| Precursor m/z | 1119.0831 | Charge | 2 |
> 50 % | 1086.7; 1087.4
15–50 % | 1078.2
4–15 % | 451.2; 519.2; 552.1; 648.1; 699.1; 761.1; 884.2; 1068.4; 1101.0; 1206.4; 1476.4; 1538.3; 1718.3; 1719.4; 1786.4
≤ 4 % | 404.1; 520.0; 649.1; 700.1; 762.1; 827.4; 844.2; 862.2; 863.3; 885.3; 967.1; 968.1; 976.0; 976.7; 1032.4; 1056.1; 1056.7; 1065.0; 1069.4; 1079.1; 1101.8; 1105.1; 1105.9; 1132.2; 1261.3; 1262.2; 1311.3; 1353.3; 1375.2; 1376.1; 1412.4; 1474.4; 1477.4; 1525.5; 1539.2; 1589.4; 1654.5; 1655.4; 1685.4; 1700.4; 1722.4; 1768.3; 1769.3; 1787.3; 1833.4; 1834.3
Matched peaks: y1 (451.2) | y2 (552.1) | y3 (699.1) | y5 (884.2) | y7 (1132.2) | y8 (1261.3) | y9 (1375.2) | y10 (1476.4) | y11 (1589.4) | y13 (1833.4) | b1 (404.1) | b2 (519.2) | b3 (648.1) | b4 (761.1) | b5 (862.2) | b7 (1105.1) | b8 (1206.4) | b9 (1353.3) | b11 (1538.3) | b12 (1685.4) | b13 (1786.4) | b5-H2O (844.2) | b7-H2O (1087.4) | b2 M+1 (520.0) | b3 M+1 (649.1) | y3 M+1 (700.1) | b4 M+1 (762.1) | b5 M+1 (863.3) | y5 M+1 (885.3) | y8 M+1 (1262.2) | y9 M+1 (1376.1) | y10 M+1 (1477.4) | b11 M+1 (1539.2) | b13 M+1 (1787.3) | y13 M+1 (1834.3)
ID: (+304.21)-VDEITNETM(+15.99)GQFTK(+304.21)
Estimated confidence: 0.99
Error: -1.2 ppm
Intensity explained: 59%
Measured neutral mass: 2236.152 Da
Order taken from the database: G10-Q11

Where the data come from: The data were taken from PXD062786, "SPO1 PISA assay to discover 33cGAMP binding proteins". The sample was sourced from Bacillus phage SPO1. Conditions of this sample: material: phage-infected cell lysate; extract: soluble protein after heat treatment (PISA); multiplexed conditions: buffer control, 3′3′-cGAMP 200 µM, 3′3′-cGG 200 µM; heat gradient 48–58 °C. Proteins were proteolysed with trypsin. The mass spectrometer used was Orbitrap Eclipse, with CID as the fragmentation method. MS2 resolution: low (0.5 m/z tolerance).